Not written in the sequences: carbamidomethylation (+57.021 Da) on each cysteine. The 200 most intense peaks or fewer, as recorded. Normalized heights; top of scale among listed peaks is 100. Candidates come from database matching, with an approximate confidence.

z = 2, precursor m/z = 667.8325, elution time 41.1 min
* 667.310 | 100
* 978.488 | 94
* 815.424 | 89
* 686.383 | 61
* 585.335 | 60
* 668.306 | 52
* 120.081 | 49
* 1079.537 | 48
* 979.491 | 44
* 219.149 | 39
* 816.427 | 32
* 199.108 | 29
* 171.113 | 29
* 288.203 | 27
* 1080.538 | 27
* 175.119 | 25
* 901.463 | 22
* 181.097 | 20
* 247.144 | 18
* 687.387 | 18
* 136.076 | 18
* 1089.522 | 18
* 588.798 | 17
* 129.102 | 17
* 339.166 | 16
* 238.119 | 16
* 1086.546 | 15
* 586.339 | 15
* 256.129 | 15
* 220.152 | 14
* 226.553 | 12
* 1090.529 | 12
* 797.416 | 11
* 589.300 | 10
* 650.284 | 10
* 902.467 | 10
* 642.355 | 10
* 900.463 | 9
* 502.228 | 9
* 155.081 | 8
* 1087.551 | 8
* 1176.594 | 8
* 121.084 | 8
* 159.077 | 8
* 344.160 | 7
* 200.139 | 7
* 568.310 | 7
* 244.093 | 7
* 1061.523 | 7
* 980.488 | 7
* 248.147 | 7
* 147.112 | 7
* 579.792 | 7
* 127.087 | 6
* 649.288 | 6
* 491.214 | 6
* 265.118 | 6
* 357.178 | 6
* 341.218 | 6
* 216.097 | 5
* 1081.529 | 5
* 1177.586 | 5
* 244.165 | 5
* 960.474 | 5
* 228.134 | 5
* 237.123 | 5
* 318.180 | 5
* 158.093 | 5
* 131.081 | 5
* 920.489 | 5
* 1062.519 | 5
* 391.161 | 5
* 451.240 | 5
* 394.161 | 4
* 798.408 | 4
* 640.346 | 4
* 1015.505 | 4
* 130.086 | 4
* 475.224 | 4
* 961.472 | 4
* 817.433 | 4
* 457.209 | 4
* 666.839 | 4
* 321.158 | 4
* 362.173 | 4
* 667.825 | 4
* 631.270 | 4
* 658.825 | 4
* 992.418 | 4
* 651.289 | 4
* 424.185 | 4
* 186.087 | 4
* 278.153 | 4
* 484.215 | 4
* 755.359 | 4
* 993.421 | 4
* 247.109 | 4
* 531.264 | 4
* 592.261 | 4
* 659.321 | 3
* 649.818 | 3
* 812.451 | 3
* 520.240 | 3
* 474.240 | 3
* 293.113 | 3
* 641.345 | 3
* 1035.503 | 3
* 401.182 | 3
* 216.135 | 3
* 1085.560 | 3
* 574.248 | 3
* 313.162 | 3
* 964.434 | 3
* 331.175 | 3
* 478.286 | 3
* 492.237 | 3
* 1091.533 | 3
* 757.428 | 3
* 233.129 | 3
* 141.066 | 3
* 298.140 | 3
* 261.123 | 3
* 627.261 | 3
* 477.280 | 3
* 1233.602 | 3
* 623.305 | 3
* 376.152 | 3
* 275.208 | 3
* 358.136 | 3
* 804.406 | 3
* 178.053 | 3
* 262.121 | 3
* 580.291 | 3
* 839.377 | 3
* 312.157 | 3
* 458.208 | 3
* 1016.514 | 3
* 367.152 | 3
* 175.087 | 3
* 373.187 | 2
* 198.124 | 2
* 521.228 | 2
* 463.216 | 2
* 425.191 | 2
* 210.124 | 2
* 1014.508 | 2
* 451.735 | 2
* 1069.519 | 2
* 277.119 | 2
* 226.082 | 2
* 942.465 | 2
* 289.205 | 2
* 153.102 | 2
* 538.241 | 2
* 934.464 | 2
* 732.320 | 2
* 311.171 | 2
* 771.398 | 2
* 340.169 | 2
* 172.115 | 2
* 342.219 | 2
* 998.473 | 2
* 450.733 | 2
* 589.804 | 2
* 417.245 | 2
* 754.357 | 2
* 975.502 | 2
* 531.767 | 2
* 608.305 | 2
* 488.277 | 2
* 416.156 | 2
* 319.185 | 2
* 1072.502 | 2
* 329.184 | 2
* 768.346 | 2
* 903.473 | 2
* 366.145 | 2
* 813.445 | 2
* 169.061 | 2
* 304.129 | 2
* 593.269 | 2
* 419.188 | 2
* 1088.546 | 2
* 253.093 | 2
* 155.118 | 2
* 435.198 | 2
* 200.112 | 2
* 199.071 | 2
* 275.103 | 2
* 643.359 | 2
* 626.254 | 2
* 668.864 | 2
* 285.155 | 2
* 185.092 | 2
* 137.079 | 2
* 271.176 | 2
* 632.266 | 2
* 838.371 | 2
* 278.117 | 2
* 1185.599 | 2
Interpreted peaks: y(8) at 978.488; y(7) at 815.424; y(6) at 686.383; y(5) at 585.335; y(9) at 1079.537; y(8) 13C at 979.491; y(7) 13C at 816.427; int(PT) at 199.108; int(PT-CO) at 171.113; y(2) at 288.203; y(9) 13C at 1080.538; y(1) at 175.119; int(PT-H2O) at 181.097; y(6) 13C at 687.387; immonium Y at 136.076; y(10)(2+) at 588.798; b(4)-H2O at 339.166; b(3)-H2O at 238.119; y(5) 13C at 586.339; b(3) at 256.129; y(7)-H2O at 797.416; y(10)(2+) 13C at 589.300; b(5)-H2O at 502.228; int(GP) at 155.081; y(10) at 1176.594; b(2) at 159.077; int(PTY-H2O) at 344.160; y(5)-NH3 at 568.310; y(9)-H2O at 1061.523; y(8) 13C2 at 980.488; y(10)-H2O(2+) at 579.792; int(GP-CO) at 127.087; b(6) at 649.288; int(PTYE) at 491.214; int(TY) at 265.118; b(4) at 357.178; y(8)-H2O at 960.474; a(3) at 228.134; int(TY-CO) at 237.123; y(1)-NH3 at 158.093; a(2) at 131.081; y(9)-H2O 13C at 1062.519; int(TYE) at 394.161; y(8)-H2O 13C at 961.472; y(7) 13C2 at 817.433; int(PTY) at 362.173; b(6)-H2O at 631.270; prec-H2O(2+) at 658.825; int(TY-H2O) at 247.109; y(9)-H2O(2+) at 531.264; int(PTYET) at 592.261; prec-H2O(2+) 13C at 659.321; b(5) at 520.240; int(YE) at 293.113; b(2)-H2O at 141.066; int(PAE) at 298.140; y(11) at 1233.602; int(TYE-H2O) at 376.152; y(10)-H2O(2+) 13C at 580.291; y(2) 13C at 289.205; b(7)-H2O at 732.320; b(4)-H2O 13C at 340.169; int(PT-CO) 13C at 172.115; y(10)(2+) 13C2 at 589.804; y(3) at 417.245; y(9)-H2O(2+) 13C at 531.767; y(11)-H2O(2+) at 608.305; a(4) at 329.184; int(PTYET) 13C at 593.269; int(PT) 13C at 200.112; int(YE-H2O) at 275.103; immonium Y 13C at 137.079; y(2)-NH3 at 271.176
Possible sequences:
1) TGPTYETPAEIR, firm, 99%
Modifications: none; Formula: C58H91N15O21; Intensity explained: 55%; Bonds covered: 10 of 11; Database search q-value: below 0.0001; Protein: Purine nucleoside phosphorylase (Ferpe_0787, H9UBL1); Residues: 182-193; Taxon: Fervidobacterium pennivorans; Peptide ends: one end was not made by the enzyme; Residues the ladder does not order: P8-A9

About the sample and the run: Sample source (organism): Fervidobacterium pennivorans DSM 9078. Recorded for this sample: strain: DSM 9078; genome: CP003260. Digestion enzyme: trypsin. The instrument in this experiment was Orbitrap Exploris 480.